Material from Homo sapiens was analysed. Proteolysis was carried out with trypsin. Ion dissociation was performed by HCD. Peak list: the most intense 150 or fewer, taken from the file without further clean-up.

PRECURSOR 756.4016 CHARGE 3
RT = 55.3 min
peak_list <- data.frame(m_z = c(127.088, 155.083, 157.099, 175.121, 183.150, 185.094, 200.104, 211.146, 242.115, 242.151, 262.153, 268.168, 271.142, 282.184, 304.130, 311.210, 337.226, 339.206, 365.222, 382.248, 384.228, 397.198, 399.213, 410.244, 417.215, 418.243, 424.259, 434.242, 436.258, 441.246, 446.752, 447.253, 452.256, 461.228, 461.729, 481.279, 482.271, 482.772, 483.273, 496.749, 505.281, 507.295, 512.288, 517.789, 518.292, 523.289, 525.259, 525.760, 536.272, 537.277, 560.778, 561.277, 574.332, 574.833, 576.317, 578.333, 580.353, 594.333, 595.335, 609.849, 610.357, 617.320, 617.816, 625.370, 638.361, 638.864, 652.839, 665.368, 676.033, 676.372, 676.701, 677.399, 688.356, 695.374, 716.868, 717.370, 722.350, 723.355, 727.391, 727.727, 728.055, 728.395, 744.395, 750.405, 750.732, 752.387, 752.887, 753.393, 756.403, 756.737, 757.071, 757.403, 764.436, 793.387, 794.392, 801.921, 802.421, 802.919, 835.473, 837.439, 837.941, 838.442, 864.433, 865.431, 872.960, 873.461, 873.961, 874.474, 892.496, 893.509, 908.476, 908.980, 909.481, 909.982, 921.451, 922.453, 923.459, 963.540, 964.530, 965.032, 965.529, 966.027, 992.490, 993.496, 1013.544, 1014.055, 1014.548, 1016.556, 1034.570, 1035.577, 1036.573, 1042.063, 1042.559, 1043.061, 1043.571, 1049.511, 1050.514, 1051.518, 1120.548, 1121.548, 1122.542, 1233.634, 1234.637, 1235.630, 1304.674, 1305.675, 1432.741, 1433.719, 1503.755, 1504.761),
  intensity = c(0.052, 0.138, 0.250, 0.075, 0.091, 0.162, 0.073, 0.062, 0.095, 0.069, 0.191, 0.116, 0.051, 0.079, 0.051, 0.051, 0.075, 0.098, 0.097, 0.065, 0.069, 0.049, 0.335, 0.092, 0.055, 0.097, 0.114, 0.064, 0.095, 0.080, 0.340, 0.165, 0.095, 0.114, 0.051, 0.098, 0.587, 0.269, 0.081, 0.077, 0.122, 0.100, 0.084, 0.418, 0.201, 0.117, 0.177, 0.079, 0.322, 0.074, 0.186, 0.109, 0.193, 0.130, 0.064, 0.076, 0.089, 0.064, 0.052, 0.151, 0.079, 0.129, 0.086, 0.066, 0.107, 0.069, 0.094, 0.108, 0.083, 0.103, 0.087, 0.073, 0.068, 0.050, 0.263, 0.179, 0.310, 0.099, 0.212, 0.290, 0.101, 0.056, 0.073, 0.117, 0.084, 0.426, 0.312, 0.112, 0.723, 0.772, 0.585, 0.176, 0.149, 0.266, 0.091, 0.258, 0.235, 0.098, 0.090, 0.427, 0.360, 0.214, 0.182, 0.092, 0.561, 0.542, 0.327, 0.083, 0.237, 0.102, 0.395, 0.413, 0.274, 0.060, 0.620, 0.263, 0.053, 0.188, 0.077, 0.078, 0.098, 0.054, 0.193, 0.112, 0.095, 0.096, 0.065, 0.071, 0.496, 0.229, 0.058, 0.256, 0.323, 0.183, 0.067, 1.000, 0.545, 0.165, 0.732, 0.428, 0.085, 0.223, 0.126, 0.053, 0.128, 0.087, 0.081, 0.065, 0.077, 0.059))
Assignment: SPGPLAAAVAGAALAGAGAAWHHSR
Conf.: good, 95%
Modified residues: none; Formula: C100H155N33O28; Precursor mass error: +4.9 ppm; Matched intensity: 82%; From protein: Calcium uptake protein 2, mitochondrial (MICU2, Q8IYU8); Protein positions: 31-55; Observed mass: 2266.183 Da; Residues the ladder does not order: P4-L5
Peaks accounted for: y1 = 175.121; y2 = 262.153; y3 = 399.213; y4 = 536.272; y5 = 722.350; y6 = 793.387; y6²⁺ = 397.198; y7 = 864.433; y8 = 921.451; y8²⁺ = 461.228; y9 = 992.490; y9²⁺ = 496.749; y10 = 1049.511; y10²⁺ = 525.259; y11 = 1120.548; y11²⁺ = 560.778; y12 = 1233.634; y12²⁺ = 617.320; y13 = 1304.674; y13²⁺ = 652.839; y14²⁺ = 688.356; y15 = 1432.741; y15²⁺ = 716.868; y16 = 1503.755; y16²⁺ = 752.387; y17²⁺ = 801.921; y18²⁺ = 837.439; y19²⁺ = 872.960; y20²⁺ = 908.476; y22²⁺ = 1013.544; y22³⁺ = 676.033; y23²⁺ = 1042.063; y24³⁺ = 727.391; b2 = 185.094; b3 = 242.115; b5 = 452.256; b6 = 523.289; b7 = 594.333; b8 = 665.368; b9 = 764.436; b10 = 835.473; b11 = 892.496; b12 = 963.540; b13 = 1034.570; b5-H2O = 434.242; b6-H2O = 505.281; b7-H2O = 576.317; b13-H2O = 1016.556; a2 = 157.099; a5 = 424.259; precursor-H2O³⁺ = 750.405; precursor³⁺ = 756.403; internal-PG-CO = 127.088; internal-PG = 155.083; internal-PL-CO = 183.150; internal-AGA = 200.104; internal-PL = 211.146; internal-AAV = 242.151; internal-GPL = 268.168; internal-AGAA = 271.142; internal-PLA = 282.184; internal-GPLA = 339.206; internal-PGPL = 365.222; internal-PGPLA = 436.258; internal-PGPLAA = 507.295; y8²⁺ 13C = 461.729; y10²⁺ 13C = 525.760; y4 13C = 537.277; y11²⁺ 13C = 561.277; b7 13C = 595.335; y22³⁺ 13C = 676.372; y22³⁺ 13C2 = 676.701; y15²⁺ 13C = 717.370; y5 13C = 723.355; y24³⁺ 13C = 727.727; y24³⁺ 13C2 = 728.055; y24³⁺ 13C3 = 728.395; y16²⁺ 13C = 752.887; y16²⁺ 13C2 = 753.393; precursor³⁺ 13C = 756.737; precursor³⁺ 13C2 = 757.071; precursor³⁺ 13C3 = 757.403; y6 13C = 794.392; y17²⁺ 13C = 802.421; y17²⁺ 13C2 = 802.919; y18²⁺ 13C = 837.941; y18²⁺ 13C2 = 838.442; y7 13C = 865.431; y19²⁺ 13C = 873.461; y19²⁺ 13C2 = 873.961; y20²⁺ 13C = 908.980; y20²⁺ 13C2 = 909.481; y20²⁺ 13C3 = 909.982; y8 13C = 922.453; y8 13C2 = 923.459; y9 13C = 993.496; y22²⁺ 13C = 1014.055; y22²⁺ 13C2 = 1014.548; b13 13C = 1035.577; b13 13C2 = 1036.573; y23²⁺ 13C = 1042.559; y23²⁺ 13C2 = 1043.061; y23²⁺ 13C3 = 1043.571; y10 13C = 1050.514; y10 13C2 = 1051.518; y11 13C = 1121.548; y11 13C2 = 1122.542; y12 13C = 1234.637; y12 13C2 = 1235.630; y13 13C = 1305.675; y16 13C = 1504.761